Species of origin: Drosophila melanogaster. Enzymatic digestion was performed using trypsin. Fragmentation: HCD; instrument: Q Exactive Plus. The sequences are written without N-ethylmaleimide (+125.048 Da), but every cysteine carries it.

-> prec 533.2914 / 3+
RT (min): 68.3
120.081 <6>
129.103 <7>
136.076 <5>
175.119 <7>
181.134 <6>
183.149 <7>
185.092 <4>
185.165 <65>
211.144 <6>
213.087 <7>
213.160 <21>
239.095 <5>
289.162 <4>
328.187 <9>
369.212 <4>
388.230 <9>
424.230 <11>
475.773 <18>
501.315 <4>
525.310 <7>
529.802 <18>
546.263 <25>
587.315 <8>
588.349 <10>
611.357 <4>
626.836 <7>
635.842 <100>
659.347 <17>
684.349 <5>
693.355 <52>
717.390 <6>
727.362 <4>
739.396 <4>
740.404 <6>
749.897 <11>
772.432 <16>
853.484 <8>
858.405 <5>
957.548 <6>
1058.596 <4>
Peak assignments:
m/z 175.119: y1
m/z 185.092: int DP-CO
m/z 185.165: a2
m/z 213.087: int DP
m/z 213.160: b2
m/z 328.187: b3
m/z 424.230: y12(3+)
m/z 529.802: y10(2+)
m/z 546.263: y5
m/z 587.315: y11(2+)
m/z 626.836: y12-H2O(2+)
m/z 635.842: y12(2+)
m/z 659.347: y6
m/z 684.349: y13-H2O(2+)
m/z 693.355: y13(2+)
m/z 749.897: y14(2+)
m/z 772.432: y7
m/z 957.548: y9
m/z 1058.596: y10
Proposed sequence: VIDPDTGKLLGANER
Conf.: 99%
Modifications: none | Elemental formula: C68H116N20O24 | Calculated mass: 1596.8471 Da | Matched intensity: 74% | Bond coverage: 10 of 14 | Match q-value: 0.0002 | Measured neutral mass: 1596.852 Da | Order not shown by the fragments: G7-K8, G11-E14